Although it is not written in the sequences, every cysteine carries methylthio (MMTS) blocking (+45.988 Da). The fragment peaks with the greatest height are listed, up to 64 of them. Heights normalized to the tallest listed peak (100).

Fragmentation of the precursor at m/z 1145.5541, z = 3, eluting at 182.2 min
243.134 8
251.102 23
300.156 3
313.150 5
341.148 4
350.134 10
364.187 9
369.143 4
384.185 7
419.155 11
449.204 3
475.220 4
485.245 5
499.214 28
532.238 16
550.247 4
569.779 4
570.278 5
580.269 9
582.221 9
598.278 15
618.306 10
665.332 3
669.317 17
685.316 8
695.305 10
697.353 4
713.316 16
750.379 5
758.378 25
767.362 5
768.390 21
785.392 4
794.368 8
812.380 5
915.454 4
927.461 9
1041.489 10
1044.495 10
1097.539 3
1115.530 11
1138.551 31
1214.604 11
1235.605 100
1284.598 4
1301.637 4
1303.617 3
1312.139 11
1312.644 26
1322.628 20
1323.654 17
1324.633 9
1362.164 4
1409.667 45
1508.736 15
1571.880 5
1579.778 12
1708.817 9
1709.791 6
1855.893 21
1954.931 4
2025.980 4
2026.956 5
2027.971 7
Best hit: SYIEGYVPSQADVAVFEAVSSPPPADLCHALR [0.99]
Modified residues: only the fixed ones
Chemical formula: C153H232N38O48S2
Theoretical neutral mass: 3433.6323 Da
Error: +2.4 ppm
Matched intensity: 70%
Backbone bonds with an ion: 16 of 31
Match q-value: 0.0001
From protein: Elongation factor 1-beta (EEF1B2, P24534)
Protein positions: 23-54
Protein's organism: Homo sapiens
Neutral mass: 3433.640 Da
Fragment ions: 758.378 (y6) | 1041.489 (y9) | 1138.551 (y10) | 569.779 (y10++) | 1235.605 (y11) | 618.306 (y11++) | 1322.628 (y12) | 1508.736 (y14) | 1708.817 (y16) | 1312.139 (y25++) | 251.102 (b2) | 364.187 (b3) | 550.247 (b5) | 713.316 (b6) | 812.380 (b7) | 1409.667 (b13) | 1579.778 (b15) | 1855.893 (b17) | 2025.980 (b19) | 1303.617 (y25-NH3++) | 475.220 (b4-H2O) | 532.238 (b5-H2O) | 695.305 (b6-H2O) | 794.368 (b7-H2O) | 1709.791 (b16-NH3) | 685.316 (a6) | 243.134 (internal IE) | 300.156 (internal IEG) | 313.150 (internal PSQ) | 350.134 (internal EGY) | 384.185 (internal PSQA) | 449.204 (internal EGYV) | 499.214 (internal PSQAD) | 570.278 (y10++ isotope) | 1312.644 (y25++ isotope)

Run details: Taxonomy: Homo sapiens. Anti-FLAG M2 immunoprecipitation from transfected HEK293T lysates, glycine elution, reduction/alkylation, trypsin digest, C18 StageTip desalting; nanoLC (PepMap C18, 120 min gradient) on Q Exactive, data-dependent top-12 MS/MS. Experimental condition: strain: HEK293T; material: cells (anti-FLAG immunoprecipitate); time: 48 h after transfection; extract: glycine eluate, trypsin digest. The protein sample was treated with trypsin for digestion. Instrument used: Q Exactive. Fragmentation used: HCD.